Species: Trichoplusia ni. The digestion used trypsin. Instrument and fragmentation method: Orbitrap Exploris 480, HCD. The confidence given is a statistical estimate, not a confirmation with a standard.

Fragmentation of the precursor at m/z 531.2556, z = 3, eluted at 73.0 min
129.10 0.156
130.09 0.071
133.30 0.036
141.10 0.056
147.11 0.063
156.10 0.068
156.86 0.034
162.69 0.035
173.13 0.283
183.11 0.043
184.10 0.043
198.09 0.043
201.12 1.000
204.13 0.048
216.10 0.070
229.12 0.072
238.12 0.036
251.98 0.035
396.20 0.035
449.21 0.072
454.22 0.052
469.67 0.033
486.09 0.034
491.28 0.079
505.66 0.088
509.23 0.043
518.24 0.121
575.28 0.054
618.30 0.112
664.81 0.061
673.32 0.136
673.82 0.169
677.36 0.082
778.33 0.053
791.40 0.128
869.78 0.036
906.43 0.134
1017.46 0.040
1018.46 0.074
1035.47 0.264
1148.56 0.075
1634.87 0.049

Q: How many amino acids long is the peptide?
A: The peptide has 13 residues.

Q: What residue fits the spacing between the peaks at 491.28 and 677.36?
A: Taking the difference yields 186.08, in agreement with tryptophan (W), residue mass 186.08.

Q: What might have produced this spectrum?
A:
#1 DIQSIEDNWRMGK	99%

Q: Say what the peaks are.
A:
y1+	147.11
y2+	204.13
y4+	491.28
y5+	677.36
y6+	791.40
y6++	396.20
y7+	906.43
y8+	1035.47
y8++	518.24
y9+	1148.56
y10++	618.30
b2+	229.12
y1-H2O+	129.10
y1-NH3+	130.09
y8-H2O+	1017.46
y8-H2O++	509.23
y11-H2O++	673.32
y11-NH3++	673.82
a2+	201.12
int. QS-H2O	198.09
int. QS	216.10

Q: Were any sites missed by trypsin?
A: Yes; the enzyme missed 1, after R10.